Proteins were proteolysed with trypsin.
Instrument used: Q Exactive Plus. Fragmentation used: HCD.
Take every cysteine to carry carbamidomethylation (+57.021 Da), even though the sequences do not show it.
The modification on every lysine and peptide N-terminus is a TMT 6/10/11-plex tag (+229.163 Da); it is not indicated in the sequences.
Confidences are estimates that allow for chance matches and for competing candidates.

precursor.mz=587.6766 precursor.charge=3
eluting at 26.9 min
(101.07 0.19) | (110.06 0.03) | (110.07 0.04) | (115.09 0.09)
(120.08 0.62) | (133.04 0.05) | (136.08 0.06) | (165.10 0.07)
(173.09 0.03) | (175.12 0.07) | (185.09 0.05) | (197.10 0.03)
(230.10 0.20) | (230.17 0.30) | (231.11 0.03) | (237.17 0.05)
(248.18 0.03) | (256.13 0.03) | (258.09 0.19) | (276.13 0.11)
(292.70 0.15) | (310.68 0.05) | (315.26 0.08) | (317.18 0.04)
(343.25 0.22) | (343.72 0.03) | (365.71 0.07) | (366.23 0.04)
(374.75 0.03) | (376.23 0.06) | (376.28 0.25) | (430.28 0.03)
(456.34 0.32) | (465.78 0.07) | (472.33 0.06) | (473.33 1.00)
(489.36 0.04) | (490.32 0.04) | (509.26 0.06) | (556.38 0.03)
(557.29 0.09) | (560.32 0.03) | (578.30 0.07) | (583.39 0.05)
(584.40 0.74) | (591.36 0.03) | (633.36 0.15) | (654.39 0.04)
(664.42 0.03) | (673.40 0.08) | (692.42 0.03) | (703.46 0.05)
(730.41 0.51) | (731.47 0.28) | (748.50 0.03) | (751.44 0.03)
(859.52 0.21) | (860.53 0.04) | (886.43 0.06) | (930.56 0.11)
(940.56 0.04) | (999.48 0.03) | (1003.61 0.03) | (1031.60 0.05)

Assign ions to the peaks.
y1 376.28, y2 473.33, y2++ 237.17, y3 633.36, y3++ 317.18, y4 730.41, y4++ 365.71, b1 343.25, b2 456.34, b3 584.40, b4 731.47, b5 859.52, b6 930.56, b7 1031.60, a1 315.26, a4 703.46, a7 1003.61, AT internal 173.09, PC-CO internal 230.10, PC internal 258.09, QF internal 276.13, Imm-Q 101.07, Imm-F 120.08, Imm-C(cam) 133.04, whole tag 230.17

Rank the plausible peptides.
#1 IIQFQATPCPK, 0.99

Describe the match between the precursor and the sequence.
Calculated m/z: 587.6760; error: +1.1 ppm.